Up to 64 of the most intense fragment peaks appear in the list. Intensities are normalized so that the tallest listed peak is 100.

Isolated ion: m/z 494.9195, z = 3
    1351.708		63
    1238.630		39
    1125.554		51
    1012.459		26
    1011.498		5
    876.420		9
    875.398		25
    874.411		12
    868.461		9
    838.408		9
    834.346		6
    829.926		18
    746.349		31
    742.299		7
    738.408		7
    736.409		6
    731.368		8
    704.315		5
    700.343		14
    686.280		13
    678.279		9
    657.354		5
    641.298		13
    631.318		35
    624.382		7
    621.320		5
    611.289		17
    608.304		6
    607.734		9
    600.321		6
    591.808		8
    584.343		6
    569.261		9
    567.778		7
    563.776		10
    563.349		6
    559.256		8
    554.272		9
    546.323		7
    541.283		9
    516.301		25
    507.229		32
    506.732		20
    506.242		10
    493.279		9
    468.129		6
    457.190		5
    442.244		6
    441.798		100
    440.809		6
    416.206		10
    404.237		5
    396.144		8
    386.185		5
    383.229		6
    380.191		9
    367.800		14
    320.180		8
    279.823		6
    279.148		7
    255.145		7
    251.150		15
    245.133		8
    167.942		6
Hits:
1) MLILHEN[Deamidated]DLMPR | 99%
Modified residues: deamidation on N7 | Formula: C64H107N17O19S2 | Calculated monoisotopic mass: 1481.7371 Da | Intensity explained: 41% | Bonds covered: 8 of 11 | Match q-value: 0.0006 | Order taken from the database: L9-R12
Peak assignments: 1351.708 -> y11, 1125.554 -> y9, 1238.630 -> y10, 631.318 -> y5, 746.349 -> y6, 1012.459 -> y8, 875.398 -> y7, 516.301 -> y4, 506.732 -> y8²⁺, 251.150 -> internal-LH, 493.279 -> internal-ILHE, 554.272 -> y9-H2O²⁺, 245.133 -> b2, 255.145 -> y2-NH3, 386.185 -> y3-NH3

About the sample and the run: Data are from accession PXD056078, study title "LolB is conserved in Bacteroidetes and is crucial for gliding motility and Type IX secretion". The sample was prepared from Flavobacterium johnsoniae. Proteolysis: trypsin. Spectrometer: timsTOF Pro.